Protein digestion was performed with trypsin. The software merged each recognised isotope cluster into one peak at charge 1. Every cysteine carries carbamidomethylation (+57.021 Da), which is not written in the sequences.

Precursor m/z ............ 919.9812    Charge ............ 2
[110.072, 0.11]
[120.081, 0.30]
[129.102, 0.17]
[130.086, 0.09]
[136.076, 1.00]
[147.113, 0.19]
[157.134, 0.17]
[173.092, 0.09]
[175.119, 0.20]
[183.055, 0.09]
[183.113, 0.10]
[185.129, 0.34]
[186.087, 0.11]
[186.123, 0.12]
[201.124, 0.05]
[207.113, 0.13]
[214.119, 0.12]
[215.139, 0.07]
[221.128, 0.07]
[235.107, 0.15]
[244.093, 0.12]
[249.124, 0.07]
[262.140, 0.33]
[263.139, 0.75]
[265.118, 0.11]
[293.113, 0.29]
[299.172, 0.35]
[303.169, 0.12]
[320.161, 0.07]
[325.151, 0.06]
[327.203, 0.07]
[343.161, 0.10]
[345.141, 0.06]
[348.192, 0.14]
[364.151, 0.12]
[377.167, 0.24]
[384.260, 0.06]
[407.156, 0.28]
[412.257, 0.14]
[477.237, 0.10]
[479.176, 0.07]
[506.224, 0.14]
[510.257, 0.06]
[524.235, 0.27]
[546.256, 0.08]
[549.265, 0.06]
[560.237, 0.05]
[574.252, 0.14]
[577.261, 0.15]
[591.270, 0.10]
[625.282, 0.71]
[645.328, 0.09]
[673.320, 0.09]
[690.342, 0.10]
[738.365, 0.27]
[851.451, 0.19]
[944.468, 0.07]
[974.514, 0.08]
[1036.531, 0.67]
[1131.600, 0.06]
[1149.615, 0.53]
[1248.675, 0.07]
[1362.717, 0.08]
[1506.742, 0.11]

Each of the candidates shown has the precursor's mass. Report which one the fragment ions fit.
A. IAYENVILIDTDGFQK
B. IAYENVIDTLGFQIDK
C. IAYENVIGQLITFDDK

The answer is C. The counts of b and y ions that match are 10 for A, 11 for B and 15 for C.

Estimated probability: 0.99
Marked peaks: imm(F) 120.081; y1-H2O 129.102; y1-NH3 130.086; imm(Y) 136.076; y1 147.113; a2 157.134; b2 185.129; int. GQ 186.087; int. NV-CO 186.123; int. AY-CO 207.113; int. NV 214.119; int. IT 215.139; int. TF-CO 221.128; int. AY 235.107; int. EN 244.093; int. TF 249.124; y2 262.140; int. YE-CO 265.118; int. YE 293.113; int. IGQ 299.172; int. ENV-H2O 325.151; int. NVI 327.203; int. ENV 343.161; b3 348.192; int. AYE 364.151; y3 377.167; int. YEN 407.156; int. IGQL 412.257; b4 477.237; int. TFDD 479.176; y4-H2O 506.224; y9-NH3++ 510.257; y4 524.235; b5-NH3 574.252; y5 625.282; b6-NH3 673.320; b6 690.342; y6 738.365; y7 851.451; y9 1036.531; y10-H2O 1131.600; y10 1149.615; y11 1248.675; y12 1362.717